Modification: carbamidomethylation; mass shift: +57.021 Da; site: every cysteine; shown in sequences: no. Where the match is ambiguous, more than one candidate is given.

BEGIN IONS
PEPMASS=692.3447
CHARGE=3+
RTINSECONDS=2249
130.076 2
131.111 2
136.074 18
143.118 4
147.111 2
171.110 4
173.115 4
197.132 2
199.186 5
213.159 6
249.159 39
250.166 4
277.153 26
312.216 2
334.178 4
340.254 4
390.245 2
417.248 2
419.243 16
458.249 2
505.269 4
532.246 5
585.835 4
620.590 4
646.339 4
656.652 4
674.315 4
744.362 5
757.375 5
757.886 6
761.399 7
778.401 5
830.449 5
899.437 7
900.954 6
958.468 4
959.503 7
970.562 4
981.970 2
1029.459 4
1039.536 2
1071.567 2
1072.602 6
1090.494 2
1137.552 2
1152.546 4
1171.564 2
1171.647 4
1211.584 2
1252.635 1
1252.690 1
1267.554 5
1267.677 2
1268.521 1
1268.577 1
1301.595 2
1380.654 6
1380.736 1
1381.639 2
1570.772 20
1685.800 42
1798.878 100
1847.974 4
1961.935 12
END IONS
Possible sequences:
1) LYIDGSLYESRPFDFPR | 0.90
Modifications: none
Formula: C97H139N23O28
Precursor mass error: -1.8 ppm
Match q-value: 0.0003
Source protein: BEACH domain-containing protein (CEY00_Acc14608, A0A2R6QSA9)
Precursor neutral mass: 2074.012 Da
Residues the ladder does not order: S6-R11, P12-D14, F15-R17
Identified fragments: 136.074 is Y immonium, 249.159 is a2, 277.153 is b2, 390.245 is b3, 419.243 is y3, 505.269 is b4, 757.375 is y12++, 778.401 is y6, 1570.772 is y13, 1685.800 is y14, 1798.878 is y15, 1961.935 is y16

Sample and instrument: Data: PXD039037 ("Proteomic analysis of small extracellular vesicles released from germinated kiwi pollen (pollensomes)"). The sample derives from Actinidia chinensis. Experimental condition: material: extracellular vesicles from pollen; treatment: germinated pollen; medium: germination medium (10% sucrose, boric acid, calcium nitrate). enzyme=trypsin. The instrument used was TripleTOF 6600.